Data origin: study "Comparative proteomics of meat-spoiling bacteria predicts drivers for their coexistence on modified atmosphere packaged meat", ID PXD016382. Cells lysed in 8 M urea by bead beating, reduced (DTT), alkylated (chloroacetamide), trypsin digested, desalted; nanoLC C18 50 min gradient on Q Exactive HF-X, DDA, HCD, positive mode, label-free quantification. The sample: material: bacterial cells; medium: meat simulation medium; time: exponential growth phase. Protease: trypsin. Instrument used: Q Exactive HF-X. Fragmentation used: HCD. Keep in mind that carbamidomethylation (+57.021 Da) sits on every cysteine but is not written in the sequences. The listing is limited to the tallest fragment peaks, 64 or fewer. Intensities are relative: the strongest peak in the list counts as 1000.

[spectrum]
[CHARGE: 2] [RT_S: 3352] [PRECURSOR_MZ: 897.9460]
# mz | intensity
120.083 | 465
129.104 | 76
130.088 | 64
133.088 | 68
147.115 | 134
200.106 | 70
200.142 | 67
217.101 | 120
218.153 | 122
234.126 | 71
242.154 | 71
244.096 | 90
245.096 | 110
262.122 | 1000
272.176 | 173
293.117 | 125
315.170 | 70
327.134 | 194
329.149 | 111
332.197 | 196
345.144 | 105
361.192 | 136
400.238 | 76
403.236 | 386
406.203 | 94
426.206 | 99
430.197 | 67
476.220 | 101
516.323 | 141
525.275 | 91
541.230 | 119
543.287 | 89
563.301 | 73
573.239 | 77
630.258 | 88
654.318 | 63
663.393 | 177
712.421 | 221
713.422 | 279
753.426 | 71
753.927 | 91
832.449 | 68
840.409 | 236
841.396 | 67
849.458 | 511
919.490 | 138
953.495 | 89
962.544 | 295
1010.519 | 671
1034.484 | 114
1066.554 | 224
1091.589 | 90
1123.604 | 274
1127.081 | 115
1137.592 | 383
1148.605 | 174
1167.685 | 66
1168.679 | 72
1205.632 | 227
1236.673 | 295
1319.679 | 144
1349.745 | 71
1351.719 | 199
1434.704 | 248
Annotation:
- 120.08: Imm-F
- 129.10: y1-H2O
- 130.09: y1-NH3
- 147.12: y1
- 200.14: y2-H2O
- 218.15: y2
- 234.13: a2
- 245.10: b2-NH3
- 262.12: b2
- 315.17: y3-NH3
- 329.15: int(NVD)
- 332.20: y3
- 361.19: b3
- 403.24: y4
- 476.22: b4
- 516.32: y5
- 573.24: b5-NH3
- 630.26: b6-NH3
- 663.39: y6
- 849.46: y8
- 962.54: y9
- 1091.59: y10
- 1148.61: y11
- 1205.63: y12
- 1319.68: y13
- 1434.70: y14
Ranking: {"FNVDNGGEIGEFIANAK": 0.99}
Modifications: none
Monoisotopic mass: 1793.8584 Da
Error: +10.6 ppm
Share of listed intensity explained: 49%
Cleavages seen: 14 of 16
Neutral mass: 1793.877 Da
Probable second peptide in the scan: ENTVDLLGINYYQPR (2+), giving b2 244.10, y2 272.18, b3 345.14, y3 400.24, y4 563.30, y6 840.41, y7 953.50, y8 1010.52, y9 1123.60, y11 1351.72